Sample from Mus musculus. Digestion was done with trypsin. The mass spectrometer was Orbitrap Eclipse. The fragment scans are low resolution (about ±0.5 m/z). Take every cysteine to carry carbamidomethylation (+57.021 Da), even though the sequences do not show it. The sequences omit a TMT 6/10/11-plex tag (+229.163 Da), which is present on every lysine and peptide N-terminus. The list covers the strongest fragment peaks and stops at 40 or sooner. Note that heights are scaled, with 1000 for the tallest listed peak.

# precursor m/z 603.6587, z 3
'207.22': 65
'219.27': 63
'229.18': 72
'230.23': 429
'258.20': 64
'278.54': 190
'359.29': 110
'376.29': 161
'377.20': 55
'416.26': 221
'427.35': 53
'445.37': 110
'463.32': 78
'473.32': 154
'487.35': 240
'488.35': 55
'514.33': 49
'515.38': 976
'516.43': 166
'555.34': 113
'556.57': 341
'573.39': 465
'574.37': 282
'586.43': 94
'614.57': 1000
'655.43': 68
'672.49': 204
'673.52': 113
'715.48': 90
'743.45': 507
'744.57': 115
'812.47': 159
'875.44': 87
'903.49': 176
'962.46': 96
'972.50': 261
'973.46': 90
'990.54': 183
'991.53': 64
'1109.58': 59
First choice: EVDAMAGSAWVSK [0.99]
Chemical formula: C74[13C]8H131N17[15N]2O24S
Calculated monoisotopic mass: 1807.9544 Da
Error: -0.1 ppm
Intensity explained: 24%
Bond coverage: 6 of 12
Taxon: Mus musculus
Measured neutral mass: 1807.954 Da
Peak labels:
376.29  y1+
463.32  y2+
359.29  b1+
573.39  b3+
903.49  b7+
990.54  b8+
473.32  y7-H2O++
555.34  b3-H2O+
972.50  b8-H2O+
377.20  y1+ M+1
973.46  b8-H2O+ M+1
991.53  b8+ M+1